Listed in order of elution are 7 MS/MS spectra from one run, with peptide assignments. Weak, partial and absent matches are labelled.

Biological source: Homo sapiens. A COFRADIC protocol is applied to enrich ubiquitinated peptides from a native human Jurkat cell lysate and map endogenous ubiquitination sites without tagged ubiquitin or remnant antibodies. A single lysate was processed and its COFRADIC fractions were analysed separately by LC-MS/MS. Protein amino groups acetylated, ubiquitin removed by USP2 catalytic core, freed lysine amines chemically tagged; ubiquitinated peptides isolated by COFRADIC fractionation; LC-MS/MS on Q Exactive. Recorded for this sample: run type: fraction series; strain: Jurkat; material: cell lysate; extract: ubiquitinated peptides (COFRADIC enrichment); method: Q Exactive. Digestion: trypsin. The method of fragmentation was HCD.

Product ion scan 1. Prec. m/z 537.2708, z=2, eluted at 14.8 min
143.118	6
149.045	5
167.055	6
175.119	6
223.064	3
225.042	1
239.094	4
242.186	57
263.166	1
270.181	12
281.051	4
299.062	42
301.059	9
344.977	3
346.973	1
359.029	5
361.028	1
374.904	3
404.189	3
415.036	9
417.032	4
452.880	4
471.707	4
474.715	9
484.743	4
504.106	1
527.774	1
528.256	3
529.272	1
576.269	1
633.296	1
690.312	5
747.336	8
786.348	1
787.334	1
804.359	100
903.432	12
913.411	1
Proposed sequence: [Acetyl]-KVGGGGTAGGDR, 98%
Monoisotopic mass: 1072.5261 Da; Explained intensity: 63%; Bonds covered: 8 of 11; Protein match: Eukaryotic translation initiation factor 3 subunit J (EIF3J, O75822); Protein's organism: Homo sapiens
What each peak is: 143.118: a1 | 175.119: y1 | 242.186: a2 | 270.181: b2 | 404.189: y4 | 528.256: precursor-H2O²⁺ | 576.269: y6 | 633.296: y7 | 690.312: y8 | 747.336: y9 | 786.348: y10-H2O | 787.334: y10-NH3 | 804.359: y10 | 903.432: y11

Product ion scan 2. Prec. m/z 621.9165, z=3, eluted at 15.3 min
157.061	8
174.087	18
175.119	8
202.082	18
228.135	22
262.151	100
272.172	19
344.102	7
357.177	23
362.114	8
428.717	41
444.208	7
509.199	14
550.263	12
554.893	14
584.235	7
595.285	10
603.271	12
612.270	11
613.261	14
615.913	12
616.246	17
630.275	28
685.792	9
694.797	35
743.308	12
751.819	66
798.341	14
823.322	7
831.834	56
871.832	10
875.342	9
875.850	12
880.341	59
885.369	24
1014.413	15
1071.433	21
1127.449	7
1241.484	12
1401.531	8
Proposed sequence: NSC[Carbamidomethyl]NQ[Deamidated]C[Carbamidomethyl]NEPRPEDSR, 95%
Monoisotopic mass: 1862.7272 Da; Explained intensity: 63%; Bonds covered: 10 of 14; Protein match: TATA-binding protein-associated factor 2N (TAF15, Q92804); Protein's organism: Homo sapiens
What each peak is: 174.087: a2 | 175.119: y1 | 202.082: b2 | 262.151: y2 | 344.102: b3-H2O | 362.114: b3 | 428.717: y7²⁺ | 550.263: y9²⁺ | 554.893: y13³⁺ | 595.285: int(PRPED) | 603.271: y5 | 615.913: precursor-H2O³⁺ | 616.246: precursor-NH3³⁺ | 630.275: y10²⁺ | 685.792: y11-H2O²⁺ | 694.797: y11²⁺ | 743.308: y12-NH3²⁺ | 751.819: y12²⁺ | 823.322: y13-NH3²⁺ | 831.834: y13²⁺ | 875.342: y14²⁺ | 875.850: y14²⁺ 13C

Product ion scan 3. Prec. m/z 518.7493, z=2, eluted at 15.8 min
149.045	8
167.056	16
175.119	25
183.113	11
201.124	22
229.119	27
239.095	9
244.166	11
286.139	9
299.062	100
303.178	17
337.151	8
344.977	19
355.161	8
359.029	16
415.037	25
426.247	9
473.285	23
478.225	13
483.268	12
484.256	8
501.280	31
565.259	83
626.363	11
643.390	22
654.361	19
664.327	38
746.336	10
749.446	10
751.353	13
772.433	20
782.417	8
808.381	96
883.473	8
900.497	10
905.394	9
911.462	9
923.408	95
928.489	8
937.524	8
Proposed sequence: IDGSVSSSER, 99%
Monoisotopic mass: 1035.4833 Da; Explained intensity: 49%; Bonds covered: 7 of 9; Protein match: DNA annealing helicase and endonuclease ZRANB3 (ZRANB3, Q5FWF4); Protein's organism: Homo sapiens
What each peak is: 175.119: y1 | 201.124: a2 | 229.119: b2 | 286.139: b3 | 355.161: b4-H2O | 478.225: y4 | 565.259: y5 | 664.327: y6 | 751.353: y7 | 808.381: y8 | 905.394: y9-H2O | 923.408: y9

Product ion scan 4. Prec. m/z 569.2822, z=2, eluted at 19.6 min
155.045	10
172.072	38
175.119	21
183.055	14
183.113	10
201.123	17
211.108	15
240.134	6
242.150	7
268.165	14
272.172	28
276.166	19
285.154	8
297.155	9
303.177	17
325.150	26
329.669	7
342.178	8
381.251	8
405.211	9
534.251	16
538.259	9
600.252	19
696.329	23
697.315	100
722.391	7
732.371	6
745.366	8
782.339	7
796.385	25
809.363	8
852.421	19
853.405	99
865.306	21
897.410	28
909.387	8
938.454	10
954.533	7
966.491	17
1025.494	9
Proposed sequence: GNLGVYQ[Deamidated]ETR, 99%
Monoisotopic mass: 1136.5462 Da; Explained intensity: 54%; Bonds covered: 8 of 9; Protein match: CD2 antigen cytoplasmic tail-binding protein 2 (CD2BP2, O95400); Protein's organism: Homo sapiens
What each peak is: 155.045: b2-NH3 | 172.072: b2 | 175.119: y1 | 276.166: y2 | 285.154: b3 | 325.150: b4-NH3 | 342.178: b4 | 405.211: y3 | 534.251: y4 | 697.315: y5 | 796.385: y6 | 853.405: y7 | 966.491: y8

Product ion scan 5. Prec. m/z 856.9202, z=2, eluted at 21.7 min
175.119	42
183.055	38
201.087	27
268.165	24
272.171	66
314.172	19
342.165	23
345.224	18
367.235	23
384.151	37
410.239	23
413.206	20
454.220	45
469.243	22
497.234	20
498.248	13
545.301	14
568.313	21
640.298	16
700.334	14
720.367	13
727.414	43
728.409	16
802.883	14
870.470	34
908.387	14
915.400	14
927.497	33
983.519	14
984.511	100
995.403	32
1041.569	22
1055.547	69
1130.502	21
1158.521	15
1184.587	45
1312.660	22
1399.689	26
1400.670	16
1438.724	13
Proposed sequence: EALSQEAGGPEVQ[Deamidated]QLR, 45% or EALSQEAGGPEVQQ[Deamidated]LR, 45%
Protein match: Kelch-like protein 42 (KLHL42, Q9P2K6); Protein's organism: Homo sapiens
What each peak is for the leading candidate: 175.119: y1 | 201.087: b2 | 314.172: b3 | 545.301: y4 | 640.298: b6-H2O | 700.334: y13²⁺ | 870.470: y7 | 927.497: y8 | 984.511: y9 | 1055.547: y10 | 1184.587: y11 | 1312.660: y12 | 1399.689: y13

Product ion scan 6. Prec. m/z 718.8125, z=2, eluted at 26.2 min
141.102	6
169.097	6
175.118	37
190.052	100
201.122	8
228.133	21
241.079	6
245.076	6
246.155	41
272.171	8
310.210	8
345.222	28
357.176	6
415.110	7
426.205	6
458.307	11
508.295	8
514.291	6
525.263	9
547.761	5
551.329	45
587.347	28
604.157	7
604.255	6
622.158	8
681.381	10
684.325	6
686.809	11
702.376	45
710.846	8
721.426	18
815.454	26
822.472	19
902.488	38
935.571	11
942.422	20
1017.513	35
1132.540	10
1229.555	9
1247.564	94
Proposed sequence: [Acetyl]-M[Oxidation]DDDSLDELVAR, 99%
Monoisotopic mass: 1435.6137 Da; Explained intensity: 70%; Bonds covered: 11 of 11; Protein match: PHD and RING finger domain-containing protein 1 (PHRF1, Q9P1Y6); Protein's organism: Homo sapiens
What each peak is: 175.118: y1 | 190.052: b1 | 201.122: int(SL) | 241.079: b2-CH4SO | 245.076: int(DE) | 246.155: y2 | 345.222: y3 | 458.307: y4 | 587.347: y5 | 604.157: b5-H2O | 622.158: b5 | 686.809: precursor-CH4SO²⁺ | 702.376: y6 | 815.454: y7 | 902.488: y8 | 1017.513: y9 | 1132.540: y10 | 1229.555: y11-H2O | 1247.564: y11

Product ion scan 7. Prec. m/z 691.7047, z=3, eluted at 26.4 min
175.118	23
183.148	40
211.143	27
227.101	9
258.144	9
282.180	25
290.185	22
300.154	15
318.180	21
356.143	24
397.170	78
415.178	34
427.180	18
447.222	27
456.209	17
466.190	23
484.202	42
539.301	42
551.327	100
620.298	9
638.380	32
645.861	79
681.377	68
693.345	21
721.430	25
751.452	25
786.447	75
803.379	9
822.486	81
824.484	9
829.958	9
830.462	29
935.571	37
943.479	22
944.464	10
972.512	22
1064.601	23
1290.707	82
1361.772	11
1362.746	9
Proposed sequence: [Acetyl]-EDKSPIAPEELALVHNLR, 99%
Monoisotopic mass: 2072.0902 Da; Explained intensity: 68%; Bonds covered: 11 of 17; Protein match: Small ribosomal subunit protein mS29 (DAP3, P51398); Protein's organism: Homo sapiens
What each peak is: 175.118: y1 | 183.148: int(PI-CO) | 211.143: int(PI) | 227.101: int(PE) | 282.180: int(PIA) | 356.143: int(PEE) | 397.170: b3-H2O | 415.178: b3 | 427.180: int(APEE) | 484.202: b4-H2O | 539.301: y4 | 638.380: y5 | 645.861: y11²⁺ | 681.377: y12²⁺ | 751.452: y6 | 786.447: y14²⁺ | 822.486: y7 | 829.958: y15²⁺ | 935.571: y8 | 1064.601: y9 | 1290.707: y11